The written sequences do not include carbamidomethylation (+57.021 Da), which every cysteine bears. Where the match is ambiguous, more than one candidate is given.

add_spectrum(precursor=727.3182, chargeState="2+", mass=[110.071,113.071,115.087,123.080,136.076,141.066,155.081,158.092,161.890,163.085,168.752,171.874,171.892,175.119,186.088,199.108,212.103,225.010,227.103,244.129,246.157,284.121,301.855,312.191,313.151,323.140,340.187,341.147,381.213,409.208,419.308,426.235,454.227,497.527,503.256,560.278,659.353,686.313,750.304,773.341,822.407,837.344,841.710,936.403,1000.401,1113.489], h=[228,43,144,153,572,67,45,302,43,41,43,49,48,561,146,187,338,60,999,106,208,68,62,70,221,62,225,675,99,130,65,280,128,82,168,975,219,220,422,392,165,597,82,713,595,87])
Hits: {"GGPEIYSPEM[Oxidation]SDR": "99%"}
Modified residues: oxidation on M10
Calculated mass: 1452.6191 Da
Bond coverage: 6 of 12
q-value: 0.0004
Residues whose order the peaks leave open: G1-P3, P8-D12
Peak identities: 136.076 [imm. Y]; 155.081 [int GP]; 158.092 [y1-NH3]; 175.119 [y1]; 199.108 [int PE-CO]; 212.103 [b3]; 227.103 [int PE]; 313.151 [a4]; 323.140 [b4-H2O]; 340.187 [int PEI]; 341.147 [b4]; 426.235 [a5]; 454.227 [b5]; 686.313 [b7-H2O]; 750.304 [y6]; 773.341 [y7-CH4SO]; 837.344 [y7]; 936.403 [y8-CH4SO]; 1000.401 [y8]; 1113.489 [y9]

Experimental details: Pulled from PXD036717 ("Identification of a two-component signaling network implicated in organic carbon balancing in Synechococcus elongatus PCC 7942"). Sample origin: Synechococcus elongatus PCC 7942 = FACHB-805. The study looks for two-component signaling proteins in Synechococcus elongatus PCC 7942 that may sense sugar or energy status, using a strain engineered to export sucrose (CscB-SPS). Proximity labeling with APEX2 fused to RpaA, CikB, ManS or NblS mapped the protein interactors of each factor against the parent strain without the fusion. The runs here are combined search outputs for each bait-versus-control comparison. Recorded for this sample: strain: PCC 7942; material: cells; genotype: sucrose export strain (CscB-SPS); extract: streptavidin-enriched biotinylated proteins; comparison: CikB-APEX2 bait versus parent strain without fusion. Proteolysis: trypsin. Acquisition instrument: Q Exactive. Fragments with a clear isotope pattern were recalculated as singly charged ions.